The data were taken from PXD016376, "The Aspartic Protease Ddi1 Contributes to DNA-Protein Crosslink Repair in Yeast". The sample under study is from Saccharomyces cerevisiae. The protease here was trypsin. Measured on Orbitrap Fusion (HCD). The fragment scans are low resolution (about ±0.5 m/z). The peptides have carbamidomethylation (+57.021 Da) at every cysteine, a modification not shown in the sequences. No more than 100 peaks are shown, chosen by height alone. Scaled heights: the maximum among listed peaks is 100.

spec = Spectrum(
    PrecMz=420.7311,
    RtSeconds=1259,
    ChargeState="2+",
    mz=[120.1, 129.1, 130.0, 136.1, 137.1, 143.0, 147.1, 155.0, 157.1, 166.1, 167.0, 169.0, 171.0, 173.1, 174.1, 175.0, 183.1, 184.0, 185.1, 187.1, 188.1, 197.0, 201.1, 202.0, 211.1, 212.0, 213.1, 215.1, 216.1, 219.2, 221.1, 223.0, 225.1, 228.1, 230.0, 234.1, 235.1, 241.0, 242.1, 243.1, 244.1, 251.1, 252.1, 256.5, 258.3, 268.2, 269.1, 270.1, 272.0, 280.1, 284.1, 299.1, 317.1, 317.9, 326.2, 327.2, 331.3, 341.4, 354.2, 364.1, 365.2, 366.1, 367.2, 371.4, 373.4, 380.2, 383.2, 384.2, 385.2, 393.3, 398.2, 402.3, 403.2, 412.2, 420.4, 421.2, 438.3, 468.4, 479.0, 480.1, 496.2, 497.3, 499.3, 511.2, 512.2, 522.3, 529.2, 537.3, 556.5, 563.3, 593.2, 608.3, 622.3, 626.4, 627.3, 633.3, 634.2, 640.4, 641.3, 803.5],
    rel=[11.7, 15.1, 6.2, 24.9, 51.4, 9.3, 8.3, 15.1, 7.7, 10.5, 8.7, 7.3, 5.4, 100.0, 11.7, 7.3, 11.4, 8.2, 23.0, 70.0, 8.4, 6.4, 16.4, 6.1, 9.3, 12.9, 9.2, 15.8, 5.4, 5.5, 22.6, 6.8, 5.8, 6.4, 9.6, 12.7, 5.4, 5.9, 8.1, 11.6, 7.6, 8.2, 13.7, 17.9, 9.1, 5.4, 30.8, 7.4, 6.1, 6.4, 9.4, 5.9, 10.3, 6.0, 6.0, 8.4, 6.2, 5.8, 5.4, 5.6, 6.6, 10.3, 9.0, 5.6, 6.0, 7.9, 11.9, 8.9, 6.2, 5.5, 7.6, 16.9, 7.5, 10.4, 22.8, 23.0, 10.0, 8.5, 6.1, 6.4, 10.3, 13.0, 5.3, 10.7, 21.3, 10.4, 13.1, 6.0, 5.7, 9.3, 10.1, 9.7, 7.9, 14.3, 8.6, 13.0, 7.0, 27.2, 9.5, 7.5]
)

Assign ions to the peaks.
y1 +K[Label:13C(6)15N(2)] (155.0), y2 +N (269.1), y3 +D (384.2), y4 +I (497.3), y5 +E (626.4), b2 +TI (215.1), y1-H2O (137.1), y2-H2O (251.1), y2-NH3 (252.1), y3-H2O (366.1), y5-H2O (608.3), b2-H2O (197.0), b3-H2O (326.2), a2 (187.1)

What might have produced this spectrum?
TIEIDNK[Label:13C(6)15N(2)] (confidence 99%)

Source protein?
Ras-related protein RSR1 (RSR1, P13856), residues 43 to 49.

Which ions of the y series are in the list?
y1, y2, y3, y4 and y5.

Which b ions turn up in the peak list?
b2.